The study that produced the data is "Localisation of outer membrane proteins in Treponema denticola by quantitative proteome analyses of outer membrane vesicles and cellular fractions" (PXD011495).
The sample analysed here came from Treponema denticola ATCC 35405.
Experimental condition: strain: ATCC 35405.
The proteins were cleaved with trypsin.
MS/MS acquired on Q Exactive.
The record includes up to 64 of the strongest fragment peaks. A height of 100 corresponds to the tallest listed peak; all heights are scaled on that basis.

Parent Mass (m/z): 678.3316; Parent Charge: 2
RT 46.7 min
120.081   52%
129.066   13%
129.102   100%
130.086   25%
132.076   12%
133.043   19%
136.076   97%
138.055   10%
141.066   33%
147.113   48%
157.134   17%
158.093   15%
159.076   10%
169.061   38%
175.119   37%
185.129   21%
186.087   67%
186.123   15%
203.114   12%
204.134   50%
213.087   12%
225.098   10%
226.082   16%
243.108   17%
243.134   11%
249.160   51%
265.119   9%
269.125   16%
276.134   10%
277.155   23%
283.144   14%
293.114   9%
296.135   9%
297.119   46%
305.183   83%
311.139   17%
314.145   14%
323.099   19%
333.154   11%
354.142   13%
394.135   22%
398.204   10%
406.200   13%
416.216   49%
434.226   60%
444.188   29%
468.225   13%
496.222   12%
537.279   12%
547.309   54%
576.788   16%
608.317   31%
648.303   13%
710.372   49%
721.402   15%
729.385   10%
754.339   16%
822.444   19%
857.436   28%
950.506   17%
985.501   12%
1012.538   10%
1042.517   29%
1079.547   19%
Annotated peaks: {"y1 +K": 147.113, "y2 +G": 204.134, "y3 +T": 305.183, "y4 +E": 434.226, "y5 +I": 547.309, "y6 +Y": 710.372, "y7 +F": 857.436, "y9 +GA": 985.501, "y10 +G": 1042.517, "b2 +AN": 186.087, "b3 +Q": 314.145, "y1-H2O": 129.102, "y1-NH3": 130.086, "y2-H2O": 186.123, "y4-H2O": 416.216, "y11-H2O++": 576.788, "b2-NH3": 169.061, "b3-H2O": 296.135, "b3-NH3": 297.119, "b4-NH3": 354.142, "a2": 158.093, "int GA": 129.066, "int TG-H2O": 141.066, "int TG": 159.076, "int NQ": 243.108, "int IE": 243.134, "int GAF": 276.134, "int FY-CO": 283.144, "int FY": 311.139, "int GGAF": 333.154, "imm F": 120.081, "imm Y": 136.076}
First choice: ANQGGAFYIETGK, near certain
Mods: none; Elemental formula: C60H90N16O20; Monoisotopic mass: 1354.6517 Da; Error: -2.3 ppm; Share of listed intensity explained: 67%; Backbone bonds with an ion: 10 of 12; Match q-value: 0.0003; Protein: Right handed beta helix domain-containing protein (TDE_2313, Q73KA6)
Probable co-eluting peptide: IYEQTIAAYQR/2 at m/z 678.35, with y1 175.119, b2 277.155, b3 406.200, y4 537.279, y5 608.317, y6 721.402, y7 822.444, y8 950.506, y9 1079.547